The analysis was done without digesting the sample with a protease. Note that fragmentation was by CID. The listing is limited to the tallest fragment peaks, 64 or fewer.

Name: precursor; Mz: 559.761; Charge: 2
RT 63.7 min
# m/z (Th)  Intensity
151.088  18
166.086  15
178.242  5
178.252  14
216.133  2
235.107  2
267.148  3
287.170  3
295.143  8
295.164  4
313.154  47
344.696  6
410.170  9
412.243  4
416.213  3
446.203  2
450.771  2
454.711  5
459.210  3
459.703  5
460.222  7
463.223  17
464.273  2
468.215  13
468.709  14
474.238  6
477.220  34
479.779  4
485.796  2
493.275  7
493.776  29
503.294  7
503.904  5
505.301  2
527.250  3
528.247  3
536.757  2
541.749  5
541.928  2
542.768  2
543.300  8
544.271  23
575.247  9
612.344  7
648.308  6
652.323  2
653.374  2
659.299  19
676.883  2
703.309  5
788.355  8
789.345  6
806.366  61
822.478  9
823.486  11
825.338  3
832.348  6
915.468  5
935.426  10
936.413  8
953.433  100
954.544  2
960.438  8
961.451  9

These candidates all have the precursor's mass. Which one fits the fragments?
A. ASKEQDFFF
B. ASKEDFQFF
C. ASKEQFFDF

A, peptide ASKEQDFFF.

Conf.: 99%
Ions assigned: 166.086 (y1), 216.133 (internal SK), 287.170 (b3), 295.143 (y2-H2O), 313.154 (y2), 410.170 (internal DFF), 416.213 (b4), 460.222 (y3), 468.215 (b8-H2O(2+)), 468.709 (b8-NH3(2+)), 477.220 (b8(2+)), 544.271 (b5), 575.247 (y4), 659.299 (b6), 703.309 (y5), 788.355 (b7-H2O), 789.345 (b7-NH3), 806.366 (b7), 832.348 (y6), 935.426 (b8-H2O), 936.413 (b8-NH3), 953.433 (b8), 960.438 (y7)